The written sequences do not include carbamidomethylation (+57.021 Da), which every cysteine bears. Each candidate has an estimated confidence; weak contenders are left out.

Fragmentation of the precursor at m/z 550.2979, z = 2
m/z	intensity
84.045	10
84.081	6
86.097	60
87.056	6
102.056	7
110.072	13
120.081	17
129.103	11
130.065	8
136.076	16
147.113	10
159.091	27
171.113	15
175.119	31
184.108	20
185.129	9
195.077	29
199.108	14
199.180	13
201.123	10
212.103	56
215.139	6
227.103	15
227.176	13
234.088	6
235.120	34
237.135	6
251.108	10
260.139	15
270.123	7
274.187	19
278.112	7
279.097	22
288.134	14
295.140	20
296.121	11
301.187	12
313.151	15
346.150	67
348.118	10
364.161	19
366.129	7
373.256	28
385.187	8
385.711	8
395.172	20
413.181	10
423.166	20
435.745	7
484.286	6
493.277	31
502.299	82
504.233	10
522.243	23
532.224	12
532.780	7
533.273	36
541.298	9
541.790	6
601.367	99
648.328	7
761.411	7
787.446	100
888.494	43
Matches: {"NPTWVEVVR": 0.99}
PTMs: none; Elemental formula: C50H78N14O14; Share of listed intensity explained: 58%; Cleavages seen: 8 of 8; From protein: Indole-3-acetaldehyde oxidase (PSYICH_LOCUS11867, A0A9P0GDF5); Position in protein: 1053-1061; Taxon: Psylliodes chrysocephalus; Precursor neutral mass: 1098.581 Da
Fragment matches: 175.119 = y1 | 274.187 = y2 | 373.256 = y3 | 502.299 = y4 | 601.367 = y5 | 301.187 = y5²⁺ | 787.446 = y6 | 888.494 = y7 | 493.277 = y8²⁺ | 212.103 = b2 | 313.151 = b3 | 484.286 = y4-H2O | 385.711 = y6-NH3²⁺ | 435.745 = y7-H2O²⁺ | 195.077 = b2-NH3 | 295.140 = b3-H2O | 296.121 = b3-NH3 | 87.056 = a1 | 184.108 = a2 | 541.298 = p-H2O²⁺ | 541.790 = p-NH3²⁺ | 171.113 = internal PT-CO | 199.108 = internal PT | 260.139 = internal TW-CO | 270.123 = internal TW-H2O | 288.134 = internal TW | 385.187 = internal PTW | 84.045 = imm(E-H2O) | 102.056 = imm(E) | 159.091 = imm(W)

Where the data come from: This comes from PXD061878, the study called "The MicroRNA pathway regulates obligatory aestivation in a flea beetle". The biological source of the sample is Psylliodes chrysocephalus. The sample: material: whole body, adult females (pool of 4). For digestion, trypsin was used. Instrument and fragmentation method: Q Exactive, HCD.